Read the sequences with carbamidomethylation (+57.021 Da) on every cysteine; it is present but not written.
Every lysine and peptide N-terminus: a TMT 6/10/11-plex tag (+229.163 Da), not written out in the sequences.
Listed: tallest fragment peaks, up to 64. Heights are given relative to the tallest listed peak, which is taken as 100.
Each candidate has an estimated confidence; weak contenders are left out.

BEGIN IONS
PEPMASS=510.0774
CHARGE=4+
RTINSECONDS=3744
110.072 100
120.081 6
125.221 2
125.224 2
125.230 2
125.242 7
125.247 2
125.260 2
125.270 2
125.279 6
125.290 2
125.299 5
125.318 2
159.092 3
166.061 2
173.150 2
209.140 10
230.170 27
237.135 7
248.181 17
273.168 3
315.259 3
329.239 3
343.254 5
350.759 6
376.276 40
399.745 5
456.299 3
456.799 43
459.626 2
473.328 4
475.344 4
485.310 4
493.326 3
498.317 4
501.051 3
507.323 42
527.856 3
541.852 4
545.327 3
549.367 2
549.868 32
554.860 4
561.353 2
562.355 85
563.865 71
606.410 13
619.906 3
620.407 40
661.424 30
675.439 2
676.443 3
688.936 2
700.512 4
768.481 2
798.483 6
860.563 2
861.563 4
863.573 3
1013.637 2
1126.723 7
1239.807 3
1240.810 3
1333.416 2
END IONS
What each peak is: y1 +K 376.276; y2 +W 562.355; y3 +V 661.424; y4 +H 798.483; y4(2+) 399.745; b1 +L 343.254; b2 +K 700.512; b2(2+) 350.759; b4(2+) +PD 456.799; b5 +T 1013.637; b5(2+) 507.323; b6 +L 1126.723; b6(2+) 563.865; b7 +I 1239.807; b7(2+) 620.407; b8(2+) +H 688.936; b8(3+) 459.626; y2-17 545.327; y2-17(2+) 273.168; b5-18(2+) 498.317; b6-18(2+) 554.860; a1 315.259; int. HV-28 209.140; int. HV 237.135; Imm-H 110.072; Imm-W 159.092; tag ion 230.170; b7 iso1 1240.810
Call: LKPDTLIHVWK [confident, 99%]
Elemental formula: C89[13C]12H164N19[15N]3O21 | Monoisotopic mass: 2036.2755 Da | Backbone bonds with an ion: 9 of 10 | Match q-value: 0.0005 | Source protein: Beta-hexosaminidase (HEXB, A0A8C5APP5) | Species: Gadus morhua | Measured neutral mass: 2036.280 Da | Stretches of unproven order: P3-D4

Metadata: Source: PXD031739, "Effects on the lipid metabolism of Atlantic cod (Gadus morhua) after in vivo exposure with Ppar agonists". Origin (species): Gadus morhua. The sample: material: liver. The peptides come from proteins digested with trypsin. Instrument = Q Exactive; fragmentation = HCD.